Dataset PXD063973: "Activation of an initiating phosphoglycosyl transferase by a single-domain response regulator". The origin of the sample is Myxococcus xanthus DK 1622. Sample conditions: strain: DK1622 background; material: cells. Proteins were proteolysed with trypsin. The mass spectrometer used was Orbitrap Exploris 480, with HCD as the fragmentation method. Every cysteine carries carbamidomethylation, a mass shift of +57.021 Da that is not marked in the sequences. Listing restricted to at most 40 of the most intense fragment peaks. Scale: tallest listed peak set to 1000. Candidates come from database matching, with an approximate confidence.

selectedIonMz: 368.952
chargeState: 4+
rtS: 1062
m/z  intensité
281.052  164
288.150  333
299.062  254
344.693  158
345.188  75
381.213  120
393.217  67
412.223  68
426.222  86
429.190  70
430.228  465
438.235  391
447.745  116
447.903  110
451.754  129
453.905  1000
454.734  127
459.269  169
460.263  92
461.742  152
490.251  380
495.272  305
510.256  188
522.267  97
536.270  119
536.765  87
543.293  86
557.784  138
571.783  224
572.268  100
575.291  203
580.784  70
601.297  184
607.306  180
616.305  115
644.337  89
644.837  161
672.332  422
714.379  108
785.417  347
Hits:
* LASLRDEIHGYAK (confidence 0.99)
PTMs: none
Elemental formula: C65H105N19O20
Calculated mass: 1471.7783 Da
Intensity explained: 43%
Bond coverage: 6 of 12
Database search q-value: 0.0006
Source protein: SpoVR-like protein (MXAN_5828, Q1D058)
Species: Myxococcus xanthus
Peaks accounted for:
288.150	y5++
344.693	y6++
381.213	y3+
429.190	internal HGYA
430.228	y11+++
438.235	y4+
453.905	y12+++
536.270	y9-NH3++
575.291	y5+
644.837	y11++
785.417	b7+